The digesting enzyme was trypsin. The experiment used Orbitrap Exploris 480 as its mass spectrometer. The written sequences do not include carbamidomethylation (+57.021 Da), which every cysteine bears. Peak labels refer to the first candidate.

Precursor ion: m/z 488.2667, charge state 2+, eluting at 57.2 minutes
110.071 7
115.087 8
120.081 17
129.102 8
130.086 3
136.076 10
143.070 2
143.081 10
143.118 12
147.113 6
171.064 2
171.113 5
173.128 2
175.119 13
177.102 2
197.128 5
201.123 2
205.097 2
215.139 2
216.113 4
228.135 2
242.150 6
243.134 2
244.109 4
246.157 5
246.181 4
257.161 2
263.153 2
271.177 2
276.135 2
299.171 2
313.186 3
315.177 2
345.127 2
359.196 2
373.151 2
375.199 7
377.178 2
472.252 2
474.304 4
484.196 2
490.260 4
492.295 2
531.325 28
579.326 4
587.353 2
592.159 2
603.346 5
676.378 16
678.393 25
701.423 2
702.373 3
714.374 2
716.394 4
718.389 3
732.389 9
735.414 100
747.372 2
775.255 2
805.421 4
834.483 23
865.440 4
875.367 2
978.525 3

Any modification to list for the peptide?
Nope.

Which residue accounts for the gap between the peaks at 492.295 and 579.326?
Taking the difference yields 87.031, in agreement with serine (S), residue mass 87.032.

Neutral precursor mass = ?
974.519 Da, the result of (m/z minus 1.00728) times 2.

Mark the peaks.
175.119 y(1) +R; 492.295 y(4) +GFL; 579.326 y(5) +S; 676.378 y(6) +P; 805.421 y(7) +E; 171.113 b(2) +GI; 271.177 y(2)-NH3; 143.118 a(2); 120.081 immonium F

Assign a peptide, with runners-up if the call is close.
1) GIEPSGFLR | high, 99%

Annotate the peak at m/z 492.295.
The peak at m/z 492.295 belongs to y(4), i.e. the last 4 residues (GFLR), charge 1+.

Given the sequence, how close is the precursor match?
A theoretical m/z of 488.2665 puts the error at +0.3 ppm.